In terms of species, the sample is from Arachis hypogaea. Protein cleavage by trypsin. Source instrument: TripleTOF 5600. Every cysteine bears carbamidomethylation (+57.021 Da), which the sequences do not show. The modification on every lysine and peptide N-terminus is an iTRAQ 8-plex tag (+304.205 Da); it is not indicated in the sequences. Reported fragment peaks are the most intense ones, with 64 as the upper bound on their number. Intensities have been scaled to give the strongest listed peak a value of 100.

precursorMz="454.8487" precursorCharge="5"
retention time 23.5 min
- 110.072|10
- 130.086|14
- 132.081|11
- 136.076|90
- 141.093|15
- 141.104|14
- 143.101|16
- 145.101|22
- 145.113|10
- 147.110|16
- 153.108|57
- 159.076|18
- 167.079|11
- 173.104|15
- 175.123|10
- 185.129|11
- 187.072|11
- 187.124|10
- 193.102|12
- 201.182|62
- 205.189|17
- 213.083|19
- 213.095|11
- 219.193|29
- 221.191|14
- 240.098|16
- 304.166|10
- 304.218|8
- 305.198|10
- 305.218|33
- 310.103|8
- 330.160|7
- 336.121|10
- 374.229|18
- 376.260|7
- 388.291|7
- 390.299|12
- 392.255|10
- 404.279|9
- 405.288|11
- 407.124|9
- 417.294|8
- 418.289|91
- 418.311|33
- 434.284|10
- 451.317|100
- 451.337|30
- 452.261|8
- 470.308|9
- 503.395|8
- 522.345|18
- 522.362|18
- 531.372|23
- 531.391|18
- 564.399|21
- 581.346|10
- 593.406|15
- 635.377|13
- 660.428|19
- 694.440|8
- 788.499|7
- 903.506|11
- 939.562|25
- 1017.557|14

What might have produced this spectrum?
LLEQDNPDLGYDAAK [99%]

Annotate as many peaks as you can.
136.076 → imm(Y)
336.121 → internal-GYD
390.299 → a1+
418.289 → b1+
434.284 → y1-NH3+
451.317 → y1+
503.395 → a2+
522.362 → y2+
531.372 → b2+
660.428 → b3+
903.506 → b5+
1017.557 → b6+

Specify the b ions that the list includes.
b1, b2, b3, b5 and b6.

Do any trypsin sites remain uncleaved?
No.

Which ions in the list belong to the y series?
y1 and y2.